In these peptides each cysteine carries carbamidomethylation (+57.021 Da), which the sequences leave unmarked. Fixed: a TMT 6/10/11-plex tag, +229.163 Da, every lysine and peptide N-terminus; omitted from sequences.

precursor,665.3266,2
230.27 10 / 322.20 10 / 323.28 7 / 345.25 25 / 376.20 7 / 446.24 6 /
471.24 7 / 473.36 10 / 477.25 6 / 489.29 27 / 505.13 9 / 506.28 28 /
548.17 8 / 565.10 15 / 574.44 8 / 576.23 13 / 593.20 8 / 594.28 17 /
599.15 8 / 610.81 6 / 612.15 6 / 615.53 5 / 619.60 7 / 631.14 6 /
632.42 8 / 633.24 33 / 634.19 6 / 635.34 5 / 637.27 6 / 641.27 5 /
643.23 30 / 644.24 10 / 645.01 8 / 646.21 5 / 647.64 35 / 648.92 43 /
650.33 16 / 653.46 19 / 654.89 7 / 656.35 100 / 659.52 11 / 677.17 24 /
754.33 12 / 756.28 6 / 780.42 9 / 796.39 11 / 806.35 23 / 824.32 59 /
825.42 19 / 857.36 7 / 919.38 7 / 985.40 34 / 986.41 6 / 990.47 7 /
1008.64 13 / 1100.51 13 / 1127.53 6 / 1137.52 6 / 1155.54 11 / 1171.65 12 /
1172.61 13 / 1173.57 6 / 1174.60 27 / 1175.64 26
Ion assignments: y2 322.20, y4 506.28, y5 653.46, y6 754.33, y7 825.42, y8 985.40, b1 345.25, b2 505.13, b3 576.23, b4 677.17, b5 824.32, b8 1155.54, y4-NH3 489.29, b5-H2O 806.35, b7-H2O 990.47, b8-H2O 1137.52, a2 477.25, a3 548.17, a5 796.39, a8 1127.53, precursor-H2O 2+ 656.35, y8 isotope 986.41
Possible peptides:
1. DCATFPSFR - confident, 99%
Modifications: only the fixed ones; Elemental formula: C56[13C]4H89N14[15N]O17S; Monoisotopic mass: 1328.6386 Da; Error: +0.0 ppm; Explained intensity: 48%; Cleavages seen: 7 of 8; Source protein: RNA exonuclease 4 (PAPYR_84, A0ABQ8UWB7); Location: 1166-1174; Organism: Paratrimastix pyriformis

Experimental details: Biological source: Paratrimastix pyriformis. Experimental condition: material: cells; tmt channels: differential centrifugation subcellular fractions (LOPIT). Protein cleavage by trypsin. Which instrument and fragmentation? Orbitrap Fusion and CID. Fragments were measured at unit resolution, so match them within 0.5 m/z.